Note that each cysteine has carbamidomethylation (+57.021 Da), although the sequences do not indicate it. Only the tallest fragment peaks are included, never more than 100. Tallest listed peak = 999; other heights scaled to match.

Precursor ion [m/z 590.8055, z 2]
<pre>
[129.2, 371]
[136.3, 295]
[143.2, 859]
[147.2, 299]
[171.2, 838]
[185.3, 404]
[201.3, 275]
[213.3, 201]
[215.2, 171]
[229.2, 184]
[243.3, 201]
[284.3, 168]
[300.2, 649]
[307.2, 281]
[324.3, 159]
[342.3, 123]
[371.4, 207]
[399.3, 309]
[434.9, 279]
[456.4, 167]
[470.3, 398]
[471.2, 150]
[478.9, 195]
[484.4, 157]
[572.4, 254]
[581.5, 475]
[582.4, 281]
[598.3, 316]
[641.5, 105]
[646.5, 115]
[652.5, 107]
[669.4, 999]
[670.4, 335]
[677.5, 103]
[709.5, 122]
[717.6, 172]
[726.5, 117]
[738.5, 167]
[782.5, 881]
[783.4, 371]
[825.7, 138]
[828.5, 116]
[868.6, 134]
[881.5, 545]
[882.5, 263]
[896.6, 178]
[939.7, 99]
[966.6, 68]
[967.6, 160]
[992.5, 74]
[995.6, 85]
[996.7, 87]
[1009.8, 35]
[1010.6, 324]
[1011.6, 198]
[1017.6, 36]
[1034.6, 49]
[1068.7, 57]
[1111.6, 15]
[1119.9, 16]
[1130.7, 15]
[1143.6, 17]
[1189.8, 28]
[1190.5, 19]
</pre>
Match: GLEVLAQYCK
How sure: secure
Modifications: only the fixed ones | Calculated mass: 1179.5958 Da | Mass error: +0.6 ppm | Matched intensity: 62% | Backbone bonds with an ion: 8 of 9 | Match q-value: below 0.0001 | Source protein: Coronatine-insensitive protein 1 (COI1, O04197) | Position in protein: 333-342 | Species: Arabidopsis thaliana | Measured neutral mass: 1179.596 Da
Ions assigned: 129.2 y1-H2O | 143.2 a2 | 147.2 y1 | 171.2 b2 | 300.2 b3 | 307.2 y2 | 371.4 a4 | 399.3 b4 | 470.3 y3 | 471.2 y3 iso1 | 484.4 a5 | 581.5 precursor-H2O 2+ | 598.3 y4 | 669.4 y5 | 670.4 y5 iso1 | 782.5 y6 | 783.4 y6 iso1 | 881.5 y7 | 882.5 y7 iso1 | 992.5 y8-H2O | 1010.6 y8 | 1011.6 y8 iso1 | 1017.6 b9-NH3 | 1034.6 b9

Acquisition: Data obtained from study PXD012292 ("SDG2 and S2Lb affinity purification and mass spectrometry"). The sample comes from Arabidopsis thaliana. The sample: material: seedlings; time: 10 days old. Enzyme: trypsin. The experiment used Orbitrap Fusion as its mass spectrometer. Expect fragment mass errors of up to 0.5 m/z.